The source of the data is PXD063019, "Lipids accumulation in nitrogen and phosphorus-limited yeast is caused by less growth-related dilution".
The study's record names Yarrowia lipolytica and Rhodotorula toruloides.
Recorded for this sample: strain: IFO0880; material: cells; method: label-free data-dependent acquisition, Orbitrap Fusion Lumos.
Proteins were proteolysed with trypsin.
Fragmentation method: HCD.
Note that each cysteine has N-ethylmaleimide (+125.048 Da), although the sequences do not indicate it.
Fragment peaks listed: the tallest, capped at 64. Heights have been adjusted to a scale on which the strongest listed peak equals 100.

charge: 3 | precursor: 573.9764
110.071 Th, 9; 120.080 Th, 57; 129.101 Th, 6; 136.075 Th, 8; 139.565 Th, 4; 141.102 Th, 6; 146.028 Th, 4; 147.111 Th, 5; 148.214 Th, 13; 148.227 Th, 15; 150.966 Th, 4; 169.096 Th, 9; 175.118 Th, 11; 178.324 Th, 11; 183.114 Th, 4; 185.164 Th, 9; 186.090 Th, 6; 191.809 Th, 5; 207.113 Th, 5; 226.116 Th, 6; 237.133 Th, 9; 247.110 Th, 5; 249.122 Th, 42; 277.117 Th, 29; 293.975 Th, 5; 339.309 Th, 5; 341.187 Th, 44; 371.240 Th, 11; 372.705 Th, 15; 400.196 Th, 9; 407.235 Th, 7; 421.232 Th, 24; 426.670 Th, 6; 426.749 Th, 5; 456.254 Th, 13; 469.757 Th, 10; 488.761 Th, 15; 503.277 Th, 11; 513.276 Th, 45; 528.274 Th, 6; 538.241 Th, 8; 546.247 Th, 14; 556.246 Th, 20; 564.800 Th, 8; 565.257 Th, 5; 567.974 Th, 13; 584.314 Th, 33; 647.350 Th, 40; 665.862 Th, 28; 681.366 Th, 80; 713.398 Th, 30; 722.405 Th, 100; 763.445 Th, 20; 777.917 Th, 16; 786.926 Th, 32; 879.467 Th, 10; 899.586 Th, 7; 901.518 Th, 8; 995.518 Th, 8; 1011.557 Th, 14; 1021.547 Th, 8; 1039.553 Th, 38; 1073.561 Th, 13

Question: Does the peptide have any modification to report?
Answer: None to report.

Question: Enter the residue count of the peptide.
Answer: 16 residues.

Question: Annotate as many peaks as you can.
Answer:
y14++ 722.405
y7 681.366
Imm-F 120.080
y5 513.276
y7++ 341.187
a2 249.122
b5 647.350
b9 1039.553
y6 584.314
y15++ 786.926
y14-H2O++ 713.398
b2 277.117
y13++ 665.862
b7++ 421.232
y15-H2O++ 777.917
b6++ 372.705
y10++ 488.761
a9 1011.557
y4 456.254
y11 1073.561
prec-H2O+++ 567.974
internal LTR 371.240
y1 175.118
y9 879.467
b8++ 469.757
internal PA 169.096
b9-H2O 1021.547
internal PA-CO 141.102
internal PAG 226.116

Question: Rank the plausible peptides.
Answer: FELTRPPPTPAGPSPR [99%]

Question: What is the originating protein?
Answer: Uncharacterized protein (FGENESH: predicted gene_4.187, A0A0K3CDC8, Rhodotorula toruloides), residues 41 to 56.

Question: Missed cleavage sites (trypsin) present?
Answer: None.

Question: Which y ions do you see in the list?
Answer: y1, y4, y5, y6, y7, y9, y10, y11, y13, y14 and y15.

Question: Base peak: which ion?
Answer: The signal at m/z 722.405 corresponds to y14++, namely the last 14 residues (LTRPPPTPAGPSPR), charge 2+.